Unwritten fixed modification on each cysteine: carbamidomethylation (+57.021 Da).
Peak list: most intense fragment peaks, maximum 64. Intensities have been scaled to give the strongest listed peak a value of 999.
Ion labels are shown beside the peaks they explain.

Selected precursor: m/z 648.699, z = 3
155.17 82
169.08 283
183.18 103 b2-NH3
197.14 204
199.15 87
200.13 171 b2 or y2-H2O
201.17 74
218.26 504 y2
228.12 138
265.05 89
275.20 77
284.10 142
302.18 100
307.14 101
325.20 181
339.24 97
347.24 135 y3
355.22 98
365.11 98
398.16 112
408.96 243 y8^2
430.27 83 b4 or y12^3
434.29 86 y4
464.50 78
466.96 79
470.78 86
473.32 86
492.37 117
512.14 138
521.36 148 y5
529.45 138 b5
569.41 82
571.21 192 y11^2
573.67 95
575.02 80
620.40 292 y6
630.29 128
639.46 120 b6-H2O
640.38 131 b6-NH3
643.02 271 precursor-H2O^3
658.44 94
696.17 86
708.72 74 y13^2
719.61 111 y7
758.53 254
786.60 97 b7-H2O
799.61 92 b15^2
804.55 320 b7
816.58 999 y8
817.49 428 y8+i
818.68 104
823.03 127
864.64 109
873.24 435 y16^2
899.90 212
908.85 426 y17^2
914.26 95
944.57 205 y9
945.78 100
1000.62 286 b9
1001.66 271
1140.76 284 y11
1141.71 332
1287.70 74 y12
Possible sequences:
1. KATEVQFPVKPVVSSEAK (prob. 0.99)
Mods: none
Molecular formula: C88H146N22O27
Calculated monoisotopic mass: 1943.0728 Da
Matched intensity: 58%
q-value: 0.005
Source protein: Serine/threonine-protein kinase tousled-like 1 (TLK1, Q9UKI8)
Protein positions: 691-708
Protein's organism: Homo sapiens
Observed mass: 1943.075 Da
Termini: one end was not made by the enzyme

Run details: Sample: Homo sapiens. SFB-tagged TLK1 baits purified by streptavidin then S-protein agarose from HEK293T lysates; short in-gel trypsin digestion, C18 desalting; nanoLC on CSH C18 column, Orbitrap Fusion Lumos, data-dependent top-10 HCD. Sample details: strain: HEK293T; material: cells; treatment: tandem affinity purification with SFB-TLK1 bait; extract: streptavidin and S-protein affinity purified complexes. Proteolytic enzyme: trypsin. Spectrometer: Orbitrap Fusion Lumos. Fragment m/z values are accurate only to about 0.5.